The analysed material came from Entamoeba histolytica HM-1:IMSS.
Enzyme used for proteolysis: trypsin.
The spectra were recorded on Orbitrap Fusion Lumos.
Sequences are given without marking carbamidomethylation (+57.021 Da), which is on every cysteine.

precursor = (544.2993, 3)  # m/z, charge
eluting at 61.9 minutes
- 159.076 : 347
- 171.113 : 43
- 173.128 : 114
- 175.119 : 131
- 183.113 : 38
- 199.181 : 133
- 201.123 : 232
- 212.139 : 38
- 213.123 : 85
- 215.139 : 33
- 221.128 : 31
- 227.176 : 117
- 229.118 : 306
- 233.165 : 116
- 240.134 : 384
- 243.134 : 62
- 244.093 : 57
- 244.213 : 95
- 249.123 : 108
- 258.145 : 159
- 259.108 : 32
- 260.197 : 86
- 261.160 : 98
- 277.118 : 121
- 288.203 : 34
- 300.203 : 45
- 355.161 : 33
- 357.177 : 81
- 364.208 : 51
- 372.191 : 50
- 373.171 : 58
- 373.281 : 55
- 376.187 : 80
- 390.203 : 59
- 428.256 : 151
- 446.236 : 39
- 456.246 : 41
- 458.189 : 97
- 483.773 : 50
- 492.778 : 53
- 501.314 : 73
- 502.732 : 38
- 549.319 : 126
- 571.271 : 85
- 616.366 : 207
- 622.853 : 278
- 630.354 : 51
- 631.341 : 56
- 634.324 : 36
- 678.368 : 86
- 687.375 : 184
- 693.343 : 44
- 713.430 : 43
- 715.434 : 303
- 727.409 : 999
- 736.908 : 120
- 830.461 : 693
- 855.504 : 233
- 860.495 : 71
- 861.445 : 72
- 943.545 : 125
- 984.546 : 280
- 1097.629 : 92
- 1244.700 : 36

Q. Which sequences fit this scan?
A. SAVEFLEKPENVIR
How sure: very strong, 99%

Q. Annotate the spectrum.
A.
m/z 175.12: y1
m/z 288.20: y2
m/z 501.31: y4
m/z 630.35: y5
m/z 727.41: y6
m/z 364.21: y6²⁺
m/z 855.50: y7
m/z 428.26: y7²⁺
m/z 984.55: y8
m/z 492.78: y8²⁺
m/z 1097.63: y9
m/z 549.32: y9²⁺
m/z 1244.70: y10
m/z 622.85: y10²⁺
m/z 687.38: y11²⁺
m/z 736.91: y12²⁺
m/z 159.08: b2
m/z 258.15: b3
m/z 483.77: y8-H2O²⁺
m/z 678.37: y11-H2O²⁺
m/z 240.13: b3-H2O
m/z 171.11: int AV
m/z 201.12: int VE-CO
m/z 215.14: int LE-CO
m/z 229.12: int VE
m/z 233.17: int FL-CO
m/z 243.13: int LE
m/z 244.09: int EN
m/z 249.12: int EF-CO
m/z 259.11: int EF-H2O
m/z 261.16: int FL
m/z 277.12: int EF
m/z 372.19: int EFL-H2O
m/z 376.19: int VEF
m/z 390.20: int EFL
m/z 456.25: int ENVI

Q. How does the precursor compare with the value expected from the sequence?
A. Calculated m/z 544.2982 implies an error of +2.1 ppm.